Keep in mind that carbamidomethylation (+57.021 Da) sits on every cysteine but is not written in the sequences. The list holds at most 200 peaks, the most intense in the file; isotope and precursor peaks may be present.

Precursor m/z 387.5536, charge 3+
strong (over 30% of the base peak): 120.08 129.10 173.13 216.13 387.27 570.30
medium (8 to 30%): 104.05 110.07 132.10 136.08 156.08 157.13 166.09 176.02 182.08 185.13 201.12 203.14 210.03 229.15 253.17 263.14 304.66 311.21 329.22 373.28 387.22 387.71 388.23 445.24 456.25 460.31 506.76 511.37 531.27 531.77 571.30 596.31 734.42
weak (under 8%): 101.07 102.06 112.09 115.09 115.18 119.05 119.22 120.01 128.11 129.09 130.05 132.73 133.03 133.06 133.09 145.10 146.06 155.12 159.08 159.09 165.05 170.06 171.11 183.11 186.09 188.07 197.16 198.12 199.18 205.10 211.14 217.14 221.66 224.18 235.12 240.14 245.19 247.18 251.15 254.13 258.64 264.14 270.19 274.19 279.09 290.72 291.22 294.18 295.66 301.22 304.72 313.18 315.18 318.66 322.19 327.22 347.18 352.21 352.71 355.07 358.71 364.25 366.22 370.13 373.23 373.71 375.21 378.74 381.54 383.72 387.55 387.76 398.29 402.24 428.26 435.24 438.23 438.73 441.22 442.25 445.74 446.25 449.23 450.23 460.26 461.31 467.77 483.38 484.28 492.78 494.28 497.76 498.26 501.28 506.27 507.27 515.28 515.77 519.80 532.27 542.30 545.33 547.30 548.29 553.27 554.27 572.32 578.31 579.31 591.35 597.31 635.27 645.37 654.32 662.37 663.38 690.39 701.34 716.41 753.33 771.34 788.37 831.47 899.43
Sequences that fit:
1. IRGENMSKIL (prob. 0.99)
Calculated monoisotopic mass: 1159.6383 Da; Mass error: +0.6 ppm; Explained intensity: 27%; Cleavages seen: 8 of 9; Protein: Asparagine--tRNA ligase, cytoplasmic (NARS1, O43776); Residues: 237-246; Species: Homo sapiens; Measured neutral mass: 1159.639 Da; Cleavage: one end was not made by the enzyme; Order not fixed by the main ion series: I1-R2
Fragment annotation: 132.10: y1; 245.19: y2; 373.28: y3; 460.31: y4; 591.35: y5; 270.19: b2; 327.22: b3; 456.25: b4; 570.30: b5; 701.34: b6; 788.37: b7; 515.28: b9 2+; 221.66: y4-H2O 2+; 253.17: b2-NH3; 553.27: b5-NH3; 771.34: b7-NH3; 899.43: b8-NH3; 450.23: b8-NH3 2+; 506.27: b9-H2O 2+; 506.76: b9-NH3 2+; 428.26: a4; 542.30: a5; 381.54: p-H2O 3+; 387.55: p 3+; 311.21: int SKI-H2O; 329.22: int SKI; 347.18: int MSK; 460.26: int MSKI; 102.06: imm E; 104.05: imm M; 112.09: imm R-NH3; 461.31: y4 isotope; 507.27: b9-NH3 2+ isotope; 554.27: b5-NH3 isotope; 571.30: b5 isotope

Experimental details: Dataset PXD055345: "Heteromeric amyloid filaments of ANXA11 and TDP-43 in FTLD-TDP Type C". The sample derives from Homo sapiens. Conditions of this sample: material: prefrontal cortex, sarkosyl-insoluble filament extract; clinical group: FTLD-TDP type C; extract: sarkosyl-insoluble, chymotrypsin digest; fraction: 4. Peptides were generated by digestion with chymotrypsin. Mass spectrometer Q Exactive Plus, fragmentation HCD.